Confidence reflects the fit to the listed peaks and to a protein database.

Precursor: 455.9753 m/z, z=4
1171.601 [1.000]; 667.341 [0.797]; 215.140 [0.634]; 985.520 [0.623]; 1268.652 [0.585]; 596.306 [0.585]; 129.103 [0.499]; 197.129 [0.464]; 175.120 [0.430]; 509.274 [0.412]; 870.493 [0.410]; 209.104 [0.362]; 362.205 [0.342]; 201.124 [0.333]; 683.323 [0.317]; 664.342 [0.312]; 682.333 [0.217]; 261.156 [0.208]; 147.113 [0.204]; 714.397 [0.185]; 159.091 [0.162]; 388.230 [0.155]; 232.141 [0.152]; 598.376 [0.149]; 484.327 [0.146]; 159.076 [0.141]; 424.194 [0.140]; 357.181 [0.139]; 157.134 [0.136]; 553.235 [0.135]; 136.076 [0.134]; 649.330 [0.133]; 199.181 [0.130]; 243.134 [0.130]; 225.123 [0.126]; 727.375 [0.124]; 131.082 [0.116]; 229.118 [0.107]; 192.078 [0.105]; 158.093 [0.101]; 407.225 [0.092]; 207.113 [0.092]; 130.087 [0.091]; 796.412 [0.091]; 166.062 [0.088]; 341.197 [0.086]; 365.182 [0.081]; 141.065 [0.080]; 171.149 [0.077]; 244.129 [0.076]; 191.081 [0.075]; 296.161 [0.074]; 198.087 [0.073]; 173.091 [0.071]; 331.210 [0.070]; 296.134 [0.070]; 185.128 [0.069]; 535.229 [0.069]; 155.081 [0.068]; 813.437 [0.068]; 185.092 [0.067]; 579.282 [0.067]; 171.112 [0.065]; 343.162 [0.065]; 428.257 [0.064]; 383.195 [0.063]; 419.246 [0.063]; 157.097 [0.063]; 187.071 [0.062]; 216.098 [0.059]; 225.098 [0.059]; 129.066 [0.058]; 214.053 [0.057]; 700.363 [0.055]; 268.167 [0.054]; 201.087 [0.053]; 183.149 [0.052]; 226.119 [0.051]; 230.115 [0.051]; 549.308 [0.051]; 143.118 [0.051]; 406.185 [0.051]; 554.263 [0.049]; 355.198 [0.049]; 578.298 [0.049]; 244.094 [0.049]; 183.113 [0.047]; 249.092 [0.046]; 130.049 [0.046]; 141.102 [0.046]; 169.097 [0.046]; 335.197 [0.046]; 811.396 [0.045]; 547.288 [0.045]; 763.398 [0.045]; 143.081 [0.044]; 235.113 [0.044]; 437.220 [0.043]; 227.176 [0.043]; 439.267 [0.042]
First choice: AHSAGEPWDRPTGAGVGR
Conf.: secure
Modifications: none
Calculated mass: 1819.8714 Da
Precursor error: +0.4 ppm
Explained intensity: 32%
Bond coverage: 12 of 17
Protein: Phosphoglucosamine mutase (glmM, A0ABY3Z3M7)
Precursor neutral mass: 1819.872 Da
Peak identities: {"158.093": "y1-NH3", "159.091": "imm. W", "175.120": "y1", "198.087": "int(SAG-H2O)", "209.104": "b2", "216.098": "int(SAG)", "230.115": "int(TGA)", "232.141": "y2", "296.134": "b3", "331.210": "y3", "388.230": "y4", "406.185": "b5-H2O", "424.194": "b5", "535.229": "b6-H2O", "553.235": "b6", "714.397": "y8", "870.493": "y9", "985.520": "y10", "1171.601": "y11", "1268.652": "y12"}

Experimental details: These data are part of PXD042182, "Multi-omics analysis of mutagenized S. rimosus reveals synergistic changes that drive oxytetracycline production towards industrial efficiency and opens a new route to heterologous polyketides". Material from Streptomyces rimosus subsp. rimosus was analysed. Sample conditions: material: cells. enzyme=trypsin. The mass spectrometer used for acquisition was Q Exactive HF. Multiply charged fragments may be listed at their singly charged m/z, since the data were charge-deconvoluted.